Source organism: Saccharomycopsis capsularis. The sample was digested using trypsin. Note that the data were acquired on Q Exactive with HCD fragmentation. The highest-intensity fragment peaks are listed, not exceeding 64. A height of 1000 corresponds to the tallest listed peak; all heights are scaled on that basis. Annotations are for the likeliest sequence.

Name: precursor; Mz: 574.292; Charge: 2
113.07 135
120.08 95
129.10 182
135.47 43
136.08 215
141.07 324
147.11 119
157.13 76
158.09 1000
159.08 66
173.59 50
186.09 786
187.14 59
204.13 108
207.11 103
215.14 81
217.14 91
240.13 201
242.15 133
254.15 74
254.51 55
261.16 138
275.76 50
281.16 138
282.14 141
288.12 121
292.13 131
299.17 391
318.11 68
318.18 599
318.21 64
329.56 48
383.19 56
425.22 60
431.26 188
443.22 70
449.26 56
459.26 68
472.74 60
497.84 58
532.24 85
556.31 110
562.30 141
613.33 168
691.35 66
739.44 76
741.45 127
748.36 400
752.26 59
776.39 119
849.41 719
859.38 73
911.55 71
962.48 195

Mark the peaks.
158.09 [a2], 186.09 [b2], 849.41 [y9], 318.18 [y4], 748.36 [y8], 299.17 [b3], 141.07 [internal-TG-H2O], 431.26 [y5], 129.10 [y1-H2O], 562.30 [y6], 282.14 [b3-NH3], 261.16 [y3], 281.16 [b3-H2O], 288.12 [internal-TGE], 147.11 [y1], 204.13 [y2], 215.14 [internal-LT], 318.11 [internal-GEM], 691.35 [y7], 159.08 [internal-TG], 472.74 [y10-H2O^2], 187.14 [internal-LT-CO], 383.19 [b4-NH3]

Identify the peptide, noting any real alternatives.
NALTGEMIGGGK
Chance of being right: 0.99
Alternative assignments: none